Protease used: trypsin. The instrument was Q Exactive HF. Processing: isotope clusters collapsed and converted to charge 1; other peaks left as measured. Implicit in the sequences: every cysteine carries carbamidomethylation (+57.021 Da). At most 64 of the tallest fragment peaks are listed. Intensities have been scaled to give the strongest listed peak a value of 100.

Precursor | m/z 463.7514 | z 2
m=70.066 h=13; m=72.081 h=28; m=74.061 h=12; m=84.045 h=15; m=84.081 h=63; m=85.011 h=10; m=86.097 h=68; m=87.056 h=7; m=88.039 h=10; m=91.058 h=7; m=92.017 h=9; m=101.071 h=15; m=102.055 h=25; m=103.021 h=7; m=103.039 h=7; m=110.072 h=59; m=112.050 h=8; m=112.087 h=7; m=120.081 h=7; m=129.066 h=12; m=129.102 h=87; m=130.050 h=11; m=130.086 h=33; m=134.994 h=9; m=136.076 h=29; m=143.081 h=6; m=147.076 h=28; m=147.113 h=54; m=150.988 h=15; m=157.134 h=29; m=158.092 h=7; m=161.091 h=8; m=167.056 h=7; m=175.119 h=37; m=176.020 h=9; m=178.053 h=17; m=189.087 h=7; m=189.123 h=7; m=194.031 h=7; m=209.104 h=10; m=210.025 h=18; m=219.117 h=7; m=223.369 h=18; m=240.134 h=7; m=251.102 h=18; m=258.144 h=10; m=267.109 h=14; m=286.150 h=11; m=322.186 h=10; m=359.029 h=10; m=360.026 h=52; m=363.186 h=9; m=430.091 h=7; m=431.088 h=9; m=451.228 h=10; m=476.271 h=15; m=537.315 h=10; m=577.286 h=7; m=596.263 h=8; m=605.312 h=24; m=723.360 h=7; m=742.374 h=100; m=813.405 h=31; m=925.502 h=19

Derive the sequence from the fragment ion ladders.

The precursor's neutral mass is 925.488 Da, given m/z 463.7514 and charge 2+.

Stepping through the y ions from the C-terminus, beginning from water plus a proton (19.018):
y1 147.113: +128.095 = K
y3 363.186: +216.073 = a gap, perhaps D + T, or E + S
y4 476.271: +113.085 = L/I
y5 605.312: +129.041 = E
y6 742.374: +137.062 = H
y7 813.405: +71.031 = A
Intact peptide (MH+) less the final y ion: 113.09 = L/I

b-ion series, N-terminus onward, starting at 1.007 (a proton):
b 322.186: +321.179 = an open gap
b 451.228: +129.042 = E

The steps fix LAHEL{216.073}K, where a mass stands for residues that they leave open. L is written for L/I.

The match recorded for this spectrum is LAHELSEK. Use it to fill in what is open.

The gap of 216.073 is SE, calculated 216.075.
Whole peptide: calculated 925.487 Da, measured 925.488.

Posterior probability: 99%
Fragment ions: 84.05 is immonium E-H2O | 84.08 is immonium K-NH3 | 86.10 is immonium L/I | 102.06 is immonium E | 110.07 is immonium H | 129.10 is y1-H2O | 130.09 is y1-NH3 | 147.11 is y1 | 157.13 is a2 | 258.14 is y2-H2O | 322.19 is b3 | 363.19 is y3 | 451.23 is b4 | 476.27 is y4 | 605.31 is y5 | 742.37 is y6 | 813.41 is y7